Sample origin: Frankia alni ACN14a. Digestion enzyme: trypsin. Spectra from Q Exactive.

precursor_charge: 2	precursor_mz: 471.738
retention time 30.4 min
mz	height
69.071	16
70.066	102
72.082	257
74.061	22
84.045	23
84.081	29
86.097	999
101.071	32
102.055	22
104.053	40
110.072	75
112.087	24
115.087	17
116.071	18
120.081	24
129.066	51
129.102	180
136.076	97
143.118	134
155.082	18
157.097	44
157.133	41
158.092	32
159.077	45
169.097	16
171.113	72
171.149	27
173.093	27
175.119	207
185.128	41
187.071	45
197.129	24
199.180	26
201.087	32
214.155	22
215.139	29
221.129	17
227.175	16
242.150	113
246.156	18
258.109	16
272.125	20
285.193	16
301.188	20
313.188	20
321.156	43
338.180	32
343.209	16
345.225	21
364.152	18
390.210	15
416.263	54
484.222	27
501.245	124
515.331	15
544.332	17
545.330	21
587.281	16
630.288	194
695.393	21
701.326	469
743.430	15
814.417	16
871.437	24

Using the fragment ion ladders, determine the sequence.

Precursor m/z 471.738 at 2+ works out to 941.461 Da neutral mass.

y fragments, read from the C-terminus, starting with one water and one proton (19.018):
y1 175.119: +156.101 = R
y2 338.180: +163.061 = Y
y3 501.245: +163.065 = Y
y4 630.288: +129.043 = E
y5 701.326: +71.038 = A
y6 814.417: +113.091 = L/I
y7 871.437: +57.020 = G
The gap from the last y ion to the whole peptide (MH+) is 71.03, which corresponds to A

b ladder, read from the N-terminal end, beginning with a proton (1.007):
b? 129.066: +128.059 = a gap that may be Q, or A + G (this step gives no order)
b? 242.150: +113.084 = L/I
b? 313.188: +71.038 = A

We match the spectrum to AGIAEYYR, calculated mass 941.461 Da. The ladders do not distinguish L from I.

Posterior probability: 99%
Ions assigned: 175.119 is y_1 | 338.180 is y_2 | 501.245 is y_3 | 630.288 is y_4 | 701.326 is y_5 | 814.417 is y_6 | 871.437 is y_7 | 129.066 is b_2 | 242.150 is b_3 | 313.188 is b_4 | 158.092 is y_1-NH3 | 321.156 is y_2-NH3 | 484.222 is y_3-NH3 | 587.281 is b_6-H2O | 101.071 is a_2 | 214.155 is a_3 | 285.193 is a_4 | 143.118 is internal GI-CO | 157.133 is internal IA-CO | 171.113 is internal GI | 173.093 is internal AE-CO | 185.128 is internal IA | 201.087 is internal AE | 364.152 is internal AEY | 84.045 is immonium E-H2O | 86.097 is immonium L/I | 102.055 is immonium E | 112.087 is immonium R-NH3 | 136.076 is immonium Y